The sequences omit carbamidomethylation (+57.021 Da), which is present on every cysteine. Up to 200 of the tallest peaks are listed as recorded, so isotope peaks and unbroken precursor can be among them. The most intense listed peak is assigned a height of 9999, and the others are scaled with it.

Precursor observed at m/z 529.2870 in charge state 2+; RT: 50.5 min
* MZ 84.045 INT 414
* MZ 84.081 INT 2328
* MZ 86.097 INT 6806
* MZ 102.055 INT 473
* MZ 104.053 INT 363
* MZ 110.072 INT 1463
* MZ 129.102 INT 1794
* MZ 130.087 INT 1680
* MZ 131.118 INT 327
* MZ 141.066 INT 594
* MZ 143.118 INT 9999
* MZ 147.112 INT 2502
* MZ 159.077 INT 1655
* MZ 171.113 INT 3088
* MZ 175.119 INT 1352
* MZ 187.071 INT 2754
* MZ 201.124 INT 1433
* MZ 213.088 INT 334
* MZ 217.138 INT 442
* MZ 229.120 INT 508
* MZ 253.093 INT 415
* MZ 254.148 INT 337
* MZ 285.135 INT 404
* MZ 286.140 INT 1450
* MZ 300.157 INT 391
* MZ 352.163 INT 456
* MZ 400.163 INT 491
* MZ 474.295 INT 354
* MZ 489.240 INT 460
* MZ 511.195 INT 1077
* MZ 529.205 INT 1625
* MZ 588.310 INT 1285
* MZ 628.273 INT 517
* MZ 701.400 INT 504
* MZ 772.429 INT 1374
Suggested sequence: DAVALVQEGR
Probability correct: 0.99
Share of listed intensity explained: 36%
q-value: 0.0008
Residues the ladder does not order: D1-A2, Q7-G9
Fragment assignments:
| m/z | ion |
|---|---|
| 84.045 | Imm-E-H2O |
| 86.097 | Imm-L/I |
| 102.055 | Imm-E |
| 159.077 | a_2 |
| 175.119 | y_1 |
| 187.071 | b_2 |
| 286.140 | b_3 |
| 489.240 | y_4 |
| 588.310 | y_5 |
| 701.400 | y_6 |
| 772.429 | y_7 |

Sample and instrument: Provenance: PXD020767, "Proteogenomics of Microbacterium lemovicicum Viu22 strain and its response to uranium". Source organism: Microbacterium sp. LEw-1055. Shotgun proteomics of the bacterium Microbacterium lemovicicum Viu22 exposed to 10 µM uranyl nitrate versus an untreated control, sampled at 30 min, 4 h and 24 h. Proteins were identified against a database derived from the strain's complete genome. The sample: strain: Viu22. Protease used: trypsin. Recorded on Q Exactive HF.